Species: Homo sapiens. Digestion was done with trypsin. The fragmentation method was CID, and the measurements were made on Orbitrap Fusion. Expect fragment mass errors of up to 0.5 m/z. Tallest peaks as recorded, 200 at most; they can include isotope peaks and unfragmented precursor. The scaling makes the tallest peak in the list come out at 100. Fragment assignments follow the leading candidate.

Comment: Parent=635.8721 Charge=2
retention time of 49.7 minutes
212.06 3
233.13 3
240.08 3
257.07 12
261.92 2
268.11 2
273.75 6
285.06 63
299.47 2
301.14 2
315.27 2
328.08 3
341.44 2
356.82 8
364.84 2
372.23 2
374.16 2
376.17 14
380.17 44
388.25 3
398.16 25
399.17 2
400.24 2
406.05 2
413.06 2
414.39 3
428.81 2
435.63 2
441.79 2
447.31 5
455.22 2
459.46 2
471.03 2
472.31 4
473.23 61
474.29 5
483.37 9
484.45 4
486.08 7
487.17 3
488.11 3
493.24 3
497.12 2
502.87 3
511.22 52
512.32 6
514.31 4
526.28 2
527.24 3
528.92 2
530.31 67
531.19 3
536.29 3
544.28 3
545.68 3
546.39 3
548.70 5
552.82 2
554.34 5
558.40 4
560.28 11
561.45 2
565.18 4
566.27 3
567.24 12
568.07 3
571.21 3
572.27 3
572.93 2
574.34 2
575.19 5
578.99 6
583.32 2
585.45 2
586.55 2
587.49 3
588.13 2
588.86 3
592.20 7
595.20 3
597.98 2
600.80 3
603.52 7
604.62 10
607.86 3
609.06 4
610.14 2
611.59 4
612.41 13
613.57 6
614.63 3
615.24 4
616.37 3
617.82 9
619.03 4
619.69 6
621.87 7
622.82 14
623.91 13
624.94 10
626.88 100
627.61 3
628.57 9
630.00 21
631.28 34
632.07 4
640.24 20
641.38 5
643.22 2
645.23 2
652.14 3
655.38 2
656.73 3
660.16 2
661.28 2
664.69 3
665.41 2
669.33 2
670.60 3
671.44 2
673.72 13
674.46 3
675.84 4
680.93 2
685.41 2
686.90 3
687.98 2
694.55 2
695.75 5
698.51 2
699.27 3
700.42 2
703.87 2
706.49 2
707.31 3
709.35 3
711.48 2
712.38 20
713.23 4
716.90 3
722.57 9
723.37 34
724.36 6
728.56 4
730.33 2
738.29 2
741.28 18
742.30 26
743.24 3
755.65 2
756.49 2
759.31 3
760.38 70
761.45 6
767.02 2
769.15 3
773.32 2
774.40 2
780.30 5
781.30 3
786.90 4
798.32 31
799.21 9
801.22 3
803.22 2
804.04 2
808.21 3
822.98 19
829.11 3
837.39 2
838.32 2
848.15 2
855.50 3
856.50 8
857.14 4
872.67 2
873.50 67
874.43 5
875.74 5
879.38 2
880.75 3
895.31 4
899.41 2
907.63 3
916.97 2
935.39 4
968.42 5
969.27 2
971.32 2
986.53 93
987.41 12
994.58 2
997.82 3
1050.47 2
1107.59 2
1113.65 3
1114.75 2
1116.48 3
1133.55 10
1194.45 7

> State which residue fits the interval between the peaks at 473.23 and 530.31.
A residue mass of 57.02, that of glycine (G), matches the observed gap of 57.08.

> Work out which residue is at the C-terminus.
Lysine (K)

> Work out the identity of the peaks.
y1 +K[TMT6plex] at 376.17, y2 +P at 473.23, y3 +G at 530.31, y4 +T at 631.28, y5 +E at 760.38, y6 +I at 873.50, y7 +L at 986.53, y8 +F at 1133.55, y8²⁺ at 567.24, b2 +HF at 285.06, b3 +L at 398.16, b4 +I at 511.22, b5 +E at 640.24, b6 +T at 741.28, b7 +G at 798.32, b8 +P at 895.31, y5-H2O at 742.30, y6-NH3 at 856.50, b3-H2O at 380.17, b4-H2O at 493.24, b6-H2O at 723.37, b7-H2O at 780.30, a2 at 257.07, precursor-H2O²⁺ at 626.88, b3+i at 399.17, y2+i at 474.29, y3+i at 531.19, b5+i at 641.38, b6-H2O+i at 724.36, y5+i at 761.45, b7-H2O+i at 781.30, b7+i at 799.21, y6+i at 874.43, y7+i at 987.41

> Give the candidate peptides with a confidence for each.
HFLIETGPK[TMT6plex]
Confidence in the match: secure

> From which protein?
Tensin-2 (TNS2, Q63HR2), residues 1201 to 1209.

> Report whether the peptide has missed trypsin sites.
No site was missed.